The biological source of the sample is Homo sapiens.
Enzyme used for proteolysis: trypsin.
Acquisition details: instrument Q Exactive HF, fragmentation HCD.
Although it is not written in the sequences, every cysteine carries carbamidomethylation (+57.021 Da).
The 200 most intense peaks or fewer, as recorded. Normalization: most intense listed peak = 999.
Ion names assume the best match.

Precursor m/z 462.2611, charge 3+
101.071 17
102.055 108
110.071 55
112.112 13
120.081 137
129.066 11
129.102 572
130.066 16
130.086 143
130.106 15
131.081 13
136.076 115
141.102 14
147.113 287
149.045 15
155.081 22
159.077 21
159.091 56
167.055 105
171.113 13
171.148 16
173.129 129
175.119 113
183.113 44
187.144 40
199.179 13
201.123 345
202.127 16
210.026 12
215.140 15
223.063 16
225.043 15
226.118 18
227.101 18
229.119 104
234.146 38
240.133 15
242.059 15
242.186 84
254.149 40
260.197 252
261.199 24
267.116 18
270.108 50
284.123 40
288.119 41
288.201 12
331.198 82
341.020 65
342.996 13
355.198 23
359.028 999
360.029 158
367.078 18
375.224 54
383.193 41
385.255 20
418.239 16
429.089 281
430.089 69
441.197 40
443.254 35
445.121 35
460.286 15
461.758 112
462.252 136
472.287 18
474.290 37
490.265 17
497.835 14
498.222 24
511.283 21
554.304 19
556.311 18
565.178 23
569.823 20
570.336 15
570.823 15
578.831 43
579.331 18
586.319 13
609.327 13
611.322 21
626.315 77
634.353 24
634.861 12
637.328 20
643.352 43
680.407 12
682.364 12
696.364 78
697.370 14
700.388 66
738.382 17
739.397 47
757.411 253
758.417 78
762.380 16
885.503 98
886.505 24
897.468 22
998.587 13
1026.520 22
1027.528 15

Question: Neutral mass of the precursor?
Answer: Mass (neutral) 1383.761 Da, computed as (m/z − 1.00728) × 3.

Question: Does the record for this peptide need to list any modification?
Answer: No modification to report.

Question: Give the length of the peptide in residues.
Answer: 13 residues.

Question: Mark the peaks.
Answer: y1 147.113 | y2 260.197 | y3 375.224 | y4 474.290 | y6 700.388 | y7 757.411 | y8 885.503 | y8++ 443.254 | y9 998.587 | y11++ 578.831 | y12++ 643.352 | b2 229.119 | y1-H2O 129.102 | y1-NH3 130.086 | y2-H2O 242.186 | y7-H2O 739.397 | y11-H2O++ 569.823 | y12-H2O++ 634.353 | b12-NH3++ 611.322 | a2 201.123 | internal-EGT-H2O 270.108 | internal-GPE 284.123 | internal-EGT 288.119 | internal-GPEV 383.193 | internal-PEVD 441.197 | Imm-E 102.055 | y1-H2O isotope 130.106 | a2 isotope 202.127 | y2 isotope 261.199 | y11++ isotope 579.331 | y7 isotope 758.417 | y8 isotope 886.505

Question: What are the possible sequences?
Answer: VEGTLKGPEVDLK (very strong, 99%)

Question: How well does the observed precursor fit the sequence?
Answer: The computed m/z is 462.2609; the error is therefore +0.4 ppm.

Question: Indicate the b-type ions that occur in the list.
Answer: b2.

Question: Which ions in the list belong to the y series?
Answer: y1, y2, y3, y4, y6, y7, y8, y9, y11 and y12.